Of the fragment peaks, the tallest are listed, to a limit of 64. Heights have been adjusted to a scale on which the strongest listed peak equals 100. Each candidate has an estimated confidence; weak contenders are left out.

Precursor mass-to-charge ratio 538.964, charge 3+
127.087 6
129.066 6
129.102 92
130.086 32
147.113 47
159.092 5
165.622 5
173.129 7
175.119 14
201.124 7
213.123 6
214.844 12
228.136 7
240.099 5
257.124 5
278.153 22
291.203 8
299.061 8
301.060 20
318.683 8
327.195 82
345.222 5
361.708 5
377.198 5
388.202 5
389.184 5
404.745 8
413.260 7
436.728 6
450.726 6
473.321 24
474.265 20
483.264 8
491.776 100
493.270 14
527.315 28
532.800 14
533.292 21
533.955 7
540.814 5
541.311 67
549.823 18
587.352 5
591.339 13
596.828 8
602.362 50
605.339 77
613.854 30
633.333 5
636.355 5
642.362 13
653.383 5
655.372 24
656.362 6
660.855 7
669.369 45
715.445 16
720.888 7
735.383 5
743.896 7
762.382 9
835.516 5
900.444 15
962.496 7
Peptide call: RRKPDSIEVQQMK
Confidence: near certain
Modified residues: none
Monoisotopic mass: 1613.8672 Da
Share of listed intensity explained: 62%
Protein: FERM domain-containing protein (DPMN_055454, A0A9D4CQT9)
Protein positions: 294-306
Neutral mass: 1613.870 Da
Identified fragments:
- 129.10: y1-H2O
- 130.09: y1-NH3
- 147.11: y1
- 173.13: int. SI-CO
- 201.12: int. SI
- 228.14: int. VQ
- 257.12: int. QQ
- 278.15: y2
- 318.68: b5-NH3++
- 327.20: b5++
- 361.71: b6-H2O++
- 388.20: y3-H2O
- 389.18: y3-NH3
- 483.26: b8-NH3++
- 491.78: b8++
- 532.80: b9-NH3++
- 533.29: prec-NH3+++
- 541.31: b9++
- 596.83: b10-NH3++
- 605.34: b10++
- 633.33: y5
- 636.36: b5-NH3
- 653.38: b5
- 660.86: b11-NH3++
- 669.37: b11++
- 720.89: y12-H2O++
- 762.38: y6
- 962.50: y8

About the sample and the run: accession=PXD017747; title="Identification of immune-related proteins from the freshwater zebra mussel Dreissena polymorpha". Sample species: Dreissena polymorpha. Enzyme: trypsin. Mass spectrometer: Q Exactive HF.